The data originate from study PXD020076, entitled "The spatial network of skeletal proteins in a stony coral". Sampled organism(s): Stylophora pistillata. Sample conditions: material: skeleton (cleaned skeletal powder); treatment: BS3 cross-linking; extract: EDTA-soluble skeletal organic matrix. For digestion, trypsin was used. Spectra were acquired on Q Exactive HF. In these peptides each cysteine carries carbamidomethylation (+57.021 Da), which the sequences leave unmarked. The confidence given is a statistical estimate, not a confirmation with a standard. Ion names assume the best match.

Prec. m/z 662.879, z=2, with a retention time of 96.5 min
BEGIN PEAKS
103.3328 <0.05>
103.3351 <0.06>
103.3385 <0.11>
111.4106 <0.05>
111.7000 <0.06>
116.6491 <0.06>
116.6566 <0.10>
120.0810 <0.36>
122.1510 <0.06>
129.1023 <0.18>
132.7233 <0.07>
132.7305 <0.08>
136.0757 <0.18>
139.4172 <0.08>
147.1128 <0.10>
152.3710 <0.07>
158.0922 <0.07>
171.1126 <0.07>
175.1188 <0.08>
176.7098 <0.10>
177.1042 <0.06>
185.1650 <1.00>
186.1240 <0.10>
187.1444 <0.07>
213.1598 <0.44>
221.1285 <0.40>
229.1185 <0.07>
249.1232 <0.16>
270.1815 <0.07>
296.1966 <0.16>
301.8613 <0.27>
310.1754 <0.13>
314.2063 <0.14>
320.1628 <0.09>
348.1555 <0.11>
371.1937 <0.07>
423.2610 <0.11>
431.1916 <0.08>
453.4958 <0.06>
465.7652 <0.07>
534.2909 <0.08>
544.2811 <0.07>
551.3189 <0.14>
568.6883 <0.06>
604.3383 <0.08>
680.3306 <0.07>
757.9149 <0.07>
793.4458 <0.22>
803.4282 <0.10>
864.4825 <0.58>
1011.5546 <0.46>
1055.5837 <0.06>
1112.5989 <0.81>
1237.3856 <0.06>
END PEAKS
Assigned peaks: a2 (185.17), y9 (1112.60), y7 (864.48), y8 (1011.55), b2 (213.16), internal TF-CO (221.13), F immonium (120.08), y6 (793.45), y1-H2O (129.10), Y immonium (136.08), internal TF (249.12), b3-H2O (296.20), y4 (551.32), b3 (314.21), y2 (310.18), y3 (423.26), internal FAE (348.16), y1 (147.11), internal TFA (320.16), y4-NH3 (534.29), y10-H2O++ (604.34), internal ELQ (371.19)
Putative peptide: VLTFAELQLYK
Assignment confidence: secure
Share of listed intensity explained: 70%; Backbone bonds with an ion: 8 of 10; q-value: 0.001; Protein match: Protein decapentaplegic (dpp, A0A2B4SDN0); Residues: 89-99; Residues the ladder does not order: V1-L2, E6-L7